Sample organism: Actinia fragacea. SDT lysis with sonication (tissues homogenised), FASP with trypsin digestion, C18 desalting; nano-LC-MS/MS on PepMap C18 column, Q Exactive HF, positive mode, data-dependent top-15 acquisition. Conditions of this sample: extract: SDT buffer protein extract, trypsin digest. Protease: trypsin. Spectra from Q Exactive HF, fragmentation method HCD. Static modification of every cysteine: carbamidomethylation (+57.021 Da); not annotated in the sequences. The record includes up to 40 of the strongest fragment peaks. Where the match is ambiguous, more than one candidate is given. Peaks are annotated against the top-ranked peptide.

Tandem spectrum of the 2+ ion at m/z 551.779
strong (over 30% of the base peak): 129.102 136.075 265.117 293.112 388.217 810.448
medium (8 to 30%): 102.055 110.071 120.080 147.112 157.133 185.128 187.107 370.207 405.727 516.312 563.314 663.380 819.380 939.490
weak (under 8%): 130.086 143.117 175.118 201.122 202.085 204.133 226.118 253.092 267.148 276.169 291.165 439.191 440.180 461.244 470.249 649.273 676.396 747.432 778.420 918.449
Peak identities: 147.11 is y1+ | 204.13 is y2+ | 291.17 is y3+ | 388.22 is y4+ | 516.31 is y5+ | 663.38 is y6+ | 810.45 is y7+ | 405.73 is y7++ | 939.49 is y8+ | 470.25 is y8++ | 293.11 is b2+ | 440.18 is b3+ | 129.10 is y1-H2O+ | 130.09 is y1-NH3+ | 187.11 is y2-NH3+ | 370.21 is y4-H2O+ | 461.24 is y8-H2O++ | 265.12 is a2+ | 276.17 is FK internal | 102.06 is immonium E | 120.08 is immonium F | 136.08 is immonium Y
Top hit: YEFFKPSGK - 99%
PTMs: none
Calculated monoisotopic mass: 1101.5495 Da
Intensity explained: 78%
Bonds covered: 8 of 8
Measured neutral mass: 1101.543 Da